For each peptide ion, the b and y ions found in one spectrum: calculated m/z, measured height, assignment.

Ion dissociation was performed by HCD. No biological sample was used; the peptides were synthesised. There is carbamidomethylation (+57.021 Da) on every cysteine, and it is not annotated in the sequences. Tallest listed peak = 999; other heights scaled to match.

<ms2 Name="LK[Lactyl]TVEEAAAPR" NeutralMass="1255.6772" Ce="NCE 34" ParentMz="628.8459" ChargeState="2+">
<mz>175.119 272.172 314.207 343.209 414.246 415.255 485.283 614.326 743.368 842.437 843.446 943.484 1143.600</mz>
<h>57 75 223 50 64 103 135 150 273 304 153 999 35</h>
<label>"y1" "y2" "b2" "y3" "y4" "b3" "y5" "y6" "y7" "y8" "b7" "y9" "y10"</label>
</ms2>

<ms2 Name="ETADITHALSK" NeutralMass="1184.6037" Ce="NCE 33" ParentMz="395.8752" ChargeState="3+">
<mz>147.113 231.098 234.145 278.166 328.690 347.229 385.232 418.266 442.745 478.264 520.256 555.325 656.373 769.457 884.484</mz>
<h>749 28 566 380 400 313 149 727 230 125 106 582 999 111 153</h>
<label>"y1" "b2" "y2" "y5(2+)" "y6(2+)" "y3" "y7(2+)" "y4" "y8(2+)" "y9(2+)" "b10(2+)" "y5" "y6" "y7" "y8"</label>
</ms2>

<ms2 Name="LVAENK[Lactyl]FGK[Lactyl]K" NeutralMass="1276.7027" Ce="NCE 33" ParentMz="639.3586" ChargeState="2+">
<mz>147.113 213.160 284.197 347.229 404.250 413.239 433.243 497.764 527.282 533.282 551.319 582.817 727.398 751.435 865.478 994.520 1065.557 1164.626</mz>
<h>75 372 72 59 209 13 9 7 8 32 283 15 12 113 263 211 999 96</h>
<label>"y1" "b2" "b3" "y2" "y3" "b4" "y6(2+)" "y7(2+)" "b5" "y8(2+)" "y4" "y9(2+)" "b6" "y5" "y6" "y7" "y8" "y9"</label>
</ms2>

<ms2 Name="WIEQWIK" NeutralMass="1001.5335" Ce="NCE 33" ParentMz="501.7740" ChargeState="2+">
<mz>147.113 260.197 300.171 429.213 446.276 557.272 574.335 703.377 743.351 816.461</mz>
<h>378 291 160 43 374 257 215 999 23 790</h>
<label>"y1" "y2" "b2" "b3" "y3" "b4" "y4" "y5" "b5" "y6"</label>
</ms2>

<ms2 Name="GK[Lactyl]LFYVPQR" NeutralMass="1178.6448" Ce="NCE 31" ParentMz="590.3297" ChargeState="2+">
<mz>175.119 258.145 303.178 371.229 400.230 405.219 439.245 499.299 518.297 561.819 662.362 681.361 780.429 809.430 922.515</mz>
<h>348 999 106 293 481 99 17 210 57 7 517 31 42 716 628</h>
<label>"y1" "b2" "y2" "b3" "y3" "y6(2+)" "b7(2+)" "y4" "b4" "y8(2+)" "y5" "b5" "b6" "y6" "y7"</label>
</ms2>

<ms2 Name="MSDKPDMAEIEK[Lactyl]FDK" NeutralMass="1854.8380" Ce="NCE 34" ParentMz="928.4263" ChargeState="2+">
<mz>147.113 262.140 403.165 409.208 609.324 738.367 851.451 980.494 1051.531</mz>
<h>811 613 101 988 999 627 693 537 613</h>
<label>"y1" "y2" "b7(2+)" "y3" "y4" "y5" "y6" "y7" "y8"</label>
</ms2>

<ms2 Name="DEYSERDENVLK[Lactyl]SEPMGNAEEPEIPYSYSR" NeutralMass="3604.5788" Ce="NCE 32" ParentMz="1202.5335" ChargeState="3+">
<mz>175.119 245.077 262.151 425.214 512.246 512.696 556.275 569.718 675.310 772.362 780.316 883.889 895.343 920.415 984.936 1014.489 1083.468 1111.542 1118.987 1237.497 1240.584 1350.581 1369.627 1550.697 1637.729 1766.771 1839.822</mz>
<h>58 46 74 66 56 13 141 38 69 999 22 76 14 169 38 104 26 542 92 305 107 325 124 205 29 87 70</h>
<label>"y1" "b2" "y2" "y3" "y4" "b8(2+)" "y9(2+)" "b9(2+)" "y5" "y6" "b6" "b14(2+)" "b7" "y16(2+)" "y17(2+)" "y8" "b18(2+)" "y9" "b19(2+)" "b10" "y10" "b11" "y11" "b12" "b13" "b14" "y16"</label>
</ms2>

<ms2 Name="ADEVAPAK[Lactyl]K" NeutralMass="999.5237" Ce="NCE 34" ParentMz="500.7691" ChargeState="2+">
<mz>147.113 187.071 258.163 293.682 316.114 347.229 415.182 418.266 465.251 486.219 515.319 583.272 586.356 685.424 814.467 929.494</mz>
<h>97 497 122 20 492 309 84 122 17 17 999 8 768 221 93 33</h>
<label>"y1" "b2" "y4(2+)" "y5(2+)" "b3" "y2" "b4" "y3" "y8(2+)" "b5" "y4" "b6" "y5" "y6" "y7" "y8"</label>
</ms2>

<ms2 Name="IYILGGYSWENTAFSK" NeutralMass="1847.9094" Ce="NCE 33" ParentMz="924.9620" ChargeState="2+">
<mz>147.113 234.145 277.155 390.239 667.341 1069.495 1346.601 1459.685</mz>
<h>314 103 999 180 283 233 262 149</h>
<label>"y1" "y2" "b2" "b3" "y6" "y9" "y12" "y13"</label>
</ms2>

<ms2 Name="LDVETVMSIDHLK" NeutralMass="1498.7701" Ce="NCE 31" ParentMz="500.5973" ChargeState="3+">
<mz>147.113 229.118 260.197 328.187 356.703 397.256 422.223 457.229 512.283 522.281 558.277 586.803 625.367 636.337 657.345 693.850 712.399 843.439 942.508 1043.555 1172.598 1240.588</mz>
<h>250 966 112 114 81 205 33 69 462 87 110 58 314 87 66 50 999 829 219 350 99 6</h>
<label>"y1" "b2" "y2" "b3" "y6(2+)" "y3" "y7(2+)" "b4" "y4" "y9(2+)" "b5" "y10(2+)" "y5" "y11(2+)" "b6" "y12(2+)" "y6" "y7" "y8" "y9" "y10" "b11"</label>
</ms2>

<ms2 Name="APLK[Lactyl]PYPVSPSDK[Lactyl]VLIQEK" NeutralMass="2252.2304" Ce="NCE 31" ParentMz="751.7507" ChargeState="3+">
<mz>147.113 169.097 276.155 282.181 290.179 371.710 404.214 420.237 465.287 469.771 482.297 517.298 579.350 605.329 614.843 630.382 658.359 729.451 742.413 812.435 868.977 929.567 938.535 1025.567 1044.594 1131.626 1228.678 1315.710 1324.678 1414.779 1524.794</mz>
<h>249 51 282 45 11 29 250 123 3 22 415 368 30 86 765 444 249 271 999 10 25 69 256 170 159 184 236 155 62 17 3</h>
<label>"y1" "b2" "y2" "b3" "b5(2+)" "b6(2+)" "y3" "b7(2+)" "y7(2+)" "b8(2+)" "b4" "y4" "b5" "b11(2+)" "y10(2+)" "y5" "y11(2+)" "y6" "b6" "b14(2+)" "b15(2+)" "y7" "b8" "b9" "y8" "y9" "y10" "y11" "b12" "y12" "b13"</label>
</ms2>

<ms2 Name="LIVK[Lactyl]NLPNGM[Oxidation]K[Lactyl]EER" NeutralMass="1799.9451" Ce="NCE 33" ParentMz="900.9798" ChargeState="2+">
<mz>175.119 227.175 304.162 326.244 433.204 524.740 526.360 633.320 640.403 738.362 753.487 837.377 951.420 1048.473 1161.557 1275.600 1475.716 1574.784</mz>
<h>126 341 63 59 37 49 69 39 66 31 70 64 58 999 176 312 112 54</h>
<label>"y1" "b2" "y2" "b3" "y3" "y8(2+)" "b4" "y4" "b5" "y11(2+)" "b6" "y6" "y7" "y8" "y9" "y10" "y11" "y12"</label>
</ms2>